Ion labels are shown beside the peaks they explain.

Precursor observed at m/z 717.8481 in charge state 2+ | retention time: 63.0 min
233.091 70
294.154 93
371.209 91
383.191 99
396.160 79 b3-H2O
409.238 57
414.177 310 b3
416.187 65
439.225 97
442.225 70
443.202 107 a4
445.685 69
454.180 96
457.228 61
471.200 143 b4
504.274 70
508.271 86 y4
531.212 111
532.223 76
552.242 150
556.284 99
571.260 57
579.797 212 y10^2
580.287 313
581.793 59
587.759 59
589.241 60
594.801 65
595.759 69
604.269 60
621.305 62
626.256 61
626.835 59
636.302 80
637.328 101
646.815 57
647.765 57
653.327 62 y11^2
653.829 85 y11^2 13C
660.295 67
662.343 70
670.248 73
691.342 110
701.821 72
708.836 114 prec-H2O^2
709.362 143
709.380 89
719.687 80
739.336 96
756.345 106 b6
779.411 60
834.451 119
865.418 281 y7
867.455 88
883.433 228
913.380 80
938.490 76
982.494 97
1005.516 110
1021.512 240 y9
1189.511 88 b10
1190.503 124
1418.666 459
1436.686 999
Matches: {"EFHGVWGNFDVK": "99%"}
Mods: none; Cleavages seen: 8 of 11; Observed mass: 1433.682 Da; Order not fixed by the main ion series: G7-N8, F9-D10, V11-K12

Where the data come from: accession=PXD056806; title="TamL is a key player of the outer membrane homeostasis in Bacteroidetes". This sample is of Flavobacterium johnsoniae origin. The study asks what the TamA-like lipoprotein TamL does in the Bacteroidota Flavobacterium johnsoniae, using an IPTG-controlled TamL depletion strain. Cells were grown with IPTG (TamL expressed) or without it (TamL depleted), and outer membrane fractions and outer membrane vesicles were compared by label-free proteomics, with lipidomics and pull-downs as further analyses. Recorded for this sample: medium: CYE medium. The enzyme used for digestion was trypsin. The instrument used was timsTOF Pro.